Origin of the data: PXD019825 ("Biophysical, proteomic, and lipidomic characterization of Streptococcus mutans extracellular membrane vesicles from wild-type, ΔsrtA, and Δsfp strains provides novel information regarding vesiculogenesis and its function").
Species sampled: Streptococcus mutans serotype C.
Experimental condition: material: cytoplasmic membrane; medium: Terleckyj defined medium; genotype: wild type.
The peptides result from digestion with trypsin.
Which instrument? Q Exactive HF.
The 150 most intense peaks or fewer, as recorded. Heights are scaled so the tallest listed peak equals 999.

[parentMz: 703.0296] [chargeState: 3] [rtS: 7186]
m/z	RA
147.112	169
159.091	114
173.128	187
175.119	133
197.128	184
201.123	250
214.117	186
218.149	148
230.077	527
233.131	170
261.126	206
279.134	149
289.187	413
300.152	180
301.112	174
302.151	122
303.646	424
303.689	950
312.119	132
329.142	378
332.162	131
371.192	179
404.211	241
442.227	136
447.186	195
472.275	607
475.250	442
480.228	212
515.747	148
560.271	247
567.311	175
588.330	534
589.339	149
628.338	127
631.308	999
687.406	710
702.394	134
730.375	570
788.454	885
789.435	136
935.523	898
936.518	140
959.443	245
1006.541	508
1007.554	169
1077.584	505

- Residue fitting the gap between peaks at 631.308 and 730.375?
  The two peaks differ by 99.067; this matches valine (V), residue mass 99.068.

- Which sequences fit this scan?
  M[+15.9949]LADLAVNDAAAFTVLADAAK
Match confidence: 99%
Alternative assignments: n/a

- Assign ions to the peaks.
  {"147.112": "y1+", "197.128": "b2-CH4SO+", "201.123": "y2-NH3+", "214.117": "int. VN", "218.149": "y2+", "230.077": "int. ND", "233.131": "a2+", "261.126": "b2+", "289.187": "y3+", "300.152": "int. LAD", "301.112": "int. NDA", "329.142": "int. VND", "332.162": "b3+", "371.192": "int. ADLA", "404.211": "y4+", "447.186": "b4+", "475.250": "y5+", "560.271": "b5+", "567.311": "b6-CH4SO+", "588.330": "y6+", "631.308": "b6+", "687.406": "y7+", "730.375": "b7+", "788.454": "y8+", "935.523": "y9+", "936.518": "y9+ M+1", "959.443": "b9+", "1006.541": "y10+", "1077.584": "y11+"}

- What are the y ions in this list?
  y1, y2, y3, y4, y5, y6, y7, y8, y9, y10 and y11.

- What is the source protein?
  Large ribosomal subunit protein bL20 (rplT, Q8DV20), residues 94 to 114.